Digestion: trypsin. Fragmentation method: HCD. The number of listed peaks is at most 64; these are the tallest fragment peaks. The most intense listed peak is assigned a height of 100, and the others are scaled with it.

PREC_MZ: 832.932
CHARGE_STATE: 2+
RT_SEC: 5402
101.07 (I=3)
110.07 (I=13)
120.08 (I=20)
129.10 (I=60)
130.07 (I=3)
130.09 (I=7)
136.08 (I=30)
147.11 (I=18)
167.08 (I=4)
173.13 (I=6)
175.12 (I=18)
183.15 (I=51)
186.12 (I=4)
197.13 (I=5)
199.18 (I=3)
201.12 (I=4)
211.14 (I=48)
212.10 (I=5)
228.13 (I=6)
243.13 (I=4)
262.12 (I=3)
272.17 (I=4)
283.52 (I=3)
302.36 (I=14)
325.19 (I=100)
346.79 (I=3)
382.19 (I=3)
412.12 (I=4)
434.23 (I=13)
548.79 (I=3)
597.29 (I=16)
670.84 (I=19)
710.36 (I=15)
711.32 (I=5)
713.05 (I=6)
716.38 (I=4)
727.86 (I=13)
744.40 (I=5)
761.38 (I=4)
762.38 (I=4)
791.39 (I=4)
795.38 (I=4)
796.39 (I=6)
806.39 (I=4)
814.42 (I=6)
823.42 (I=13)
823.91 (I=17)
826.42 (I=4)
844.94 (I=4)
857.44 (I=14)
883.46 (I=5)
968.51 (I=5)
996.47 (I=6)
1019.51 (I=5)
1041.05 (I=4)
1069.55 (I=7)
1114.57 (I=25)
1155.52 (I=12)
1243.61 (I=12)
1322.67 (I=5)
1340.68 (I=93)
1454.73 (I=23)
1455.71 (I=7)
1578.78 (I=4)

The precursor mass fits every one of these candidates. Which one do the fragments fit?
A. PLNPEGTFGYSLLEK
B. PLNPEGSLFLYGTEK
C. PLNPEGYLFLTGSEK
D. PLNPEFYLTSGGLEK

The answer is B.

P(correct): 0.99
Annotation:
  147.11 y1
  434.23 y4
  597.29 y5
  710.36 y6
  857.44 y7
  1114.57 y10
  1243.61 y11
  1340.68 y12
  670.84 y12 2+
  1454.73 y13
  727.86 y13 2+
  211.14 b2
  325.19 b3
  129.10 y1-H2O
  130.09 y1-NH3
  548.79 y10-H2O 2+
  1322.67 y12-H2O
  791.39 b8-NH3
  183.15 a2
  823.91 prec-H2O 2+
  173.13 internal-SL-CO
  201.12 internal-SL
  212.10 internal-NP
  228.13 internal-LN
  120.08 imm. F
  136.08 imm. Y